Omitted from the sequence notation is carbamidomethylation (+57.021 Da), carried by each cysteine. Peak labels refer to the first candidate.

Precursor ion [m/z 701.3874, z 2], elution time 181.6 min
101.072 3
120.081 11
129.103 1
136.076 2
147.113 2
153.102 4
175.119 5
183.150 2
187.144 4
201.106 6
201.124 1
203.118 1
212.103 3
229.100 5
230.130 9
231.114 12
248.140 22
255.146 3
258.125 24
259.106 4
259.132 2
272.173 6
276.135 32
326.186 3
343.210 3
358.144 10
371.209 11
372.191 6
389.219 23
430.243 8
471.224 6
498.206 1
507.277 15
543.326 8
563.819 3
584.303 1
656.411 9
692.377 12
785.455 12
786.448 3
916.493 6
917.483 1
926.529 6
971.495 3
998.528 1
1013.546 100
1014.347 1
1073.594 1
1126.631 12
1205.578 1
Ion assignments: 175.119 is y1 | 272.173 is y2 | 343.210 is y3 | 430.243 is y4 | 543.326 is y5 | 656.411 is y6 | 785.455 is y7 | 916.493 is y8 | 1013.546 is y9 | 507.277 is y9(2+) | 1126.631 is y10 | 563.819 is y10(2+) | 276.135 is b2 | 389.219 is b3 | 255.146 is y2-NH3 | 326.186 is y3-NH3 | 258.125 is b2-H2O | 259.106 is b2-NH3 | 371.209 is b3-H2O | 372.191 is b3-NH3 | 101.072 is a1 | 248.140 is a2 | 692.377 is precursor-H2O(2+) | 201.106 is int(PM-CO) | 201.124 is int(IS) | 229.100 is int(PM) | 358.144 is int(PME) | 120.081 is imm F
Candidates, best first:
1. QFIPMEIISAPR (0.99)
Mass error: +8.3 ppm; Share of listed intensity explained: 84%; Protein: Cytosolic 10-formyltetrahydrofolate dehydrogenase (ALDH1L1, O75891); Precursor neutral mass: 1400.760 Da; Stretches of unproven order: Q1-F2

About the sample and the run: Organism: Homo sapiens. Experimental condition: method: Q Exactive, LC-MS/MS. Fragmented by HCD.